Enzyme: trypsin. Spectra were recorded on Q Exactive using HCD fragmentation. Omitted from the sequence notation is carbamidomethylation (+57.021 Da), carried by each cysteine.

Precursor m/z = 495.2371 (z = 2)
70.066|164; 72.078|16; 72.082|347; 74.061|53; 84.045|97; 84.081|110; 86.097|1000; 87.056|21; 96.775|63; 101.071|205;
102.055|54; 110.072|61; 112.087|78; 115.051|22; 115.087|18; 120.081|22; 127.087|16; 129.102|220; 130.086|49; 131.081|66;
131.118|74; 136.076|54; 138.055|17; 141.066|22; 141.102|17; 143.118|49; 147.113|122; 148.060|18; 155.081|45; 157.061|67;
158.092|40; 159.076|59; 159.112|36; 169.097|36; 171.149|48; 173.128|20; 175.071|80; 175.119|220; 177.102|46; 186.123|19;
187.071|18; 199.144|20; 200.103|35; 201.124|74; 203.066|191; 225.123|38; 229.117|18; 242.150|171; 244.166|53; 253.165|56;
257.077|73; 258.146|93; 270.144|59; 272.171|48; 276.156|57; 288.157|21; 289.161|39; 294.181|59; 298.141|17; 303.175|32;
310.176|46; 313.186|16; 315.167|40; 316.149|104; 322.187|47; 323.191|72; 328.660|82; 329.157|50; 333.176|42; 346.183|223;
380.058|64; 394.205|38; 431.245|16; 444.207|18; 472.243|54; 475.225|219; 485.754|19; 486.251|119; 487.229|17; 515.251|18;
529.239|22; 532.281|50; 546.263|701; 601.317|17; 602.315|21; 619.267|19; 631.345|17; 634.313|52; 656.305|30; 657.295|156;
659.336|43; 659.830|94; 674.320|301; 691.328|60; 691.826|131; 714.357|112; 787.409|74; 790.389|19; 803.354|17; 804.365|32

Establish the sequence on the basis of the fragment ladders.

With m/z 495.2371 and charge 2+, the precursor has a neutral mass of 988.460 Da.

With water plus a proton (19.018) as the starting point, the y ladder from the C-terminus reads:
y1 175.119: +156.101 = R
y2 289.161: +114.042 = N
y3 346.183: +57.022 = G
y4 475.225: +129.042 = E
y5 546.263: +71.038 = A
y6 674.320: +128.057 = Q
y7 787.409: +113.089 = L/I
Step from the final y ion to the whole peptide (MH+): 202.06 = a mass that would fit A + M, or D + S

For the b series, read from the N-terminus and start from a proton (1.007):
b2 203.066: +202.059 = a mass that would fit A + M, or D + S
b3 316.149: +113.083 = L/I
b4 444.207: +128.058 = Q
b5 515.251: +71.044 = A

These steps get as far as [202.059 Da]LQAEGNR, leaving the gaps open. Each L may be isoleucine.

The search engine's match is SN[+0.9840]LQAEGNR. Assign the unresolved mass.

Gap 202.059 -> SN[+0.9840] (202.059)
Calculated mass 988.457 Da; observed 988.460 Da.

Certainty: almost certain, 98%
Ion assignments: {"84.045": "Imm-E-H2O", "86.097": "Imm-L/I", "87.056": "Imm-N", "101.071": "Imm-Q", "102.055": "Imm-E", "112.087": "Imm-R-NH3", "158.092": "y_1-NH3", "159.076": "int. EG-CO", "175.071": "a_2", "175.119": "y_1", "187.071": "int. EG", "200.103": "int. QA", "201.124": "int. N[+0.9840]L-CO", "203.066": "b_2", "229.117": "int. N[+0.9840]L", "242.150": "int. LQ", "288.157": "a_3", "289.161": "y_2", "298.141": "b_3-H2O", "313.186": "int. LQA", "316.149": "b_3", "328.660": "y_6-H2O 2+", "329.157": "y_3-NH3", "346.183": "y_3", "394.205": "y_7 2+", "444.207": "b_4", "475.225": "y_4", "515.251": "b_5", "529.239": "y_5-NH3", "546.263": "y_5", "656.305": "y_6-H2O", "657.295": "y_6-NH3", "674.320": "y_6", "787.409": "y_7"}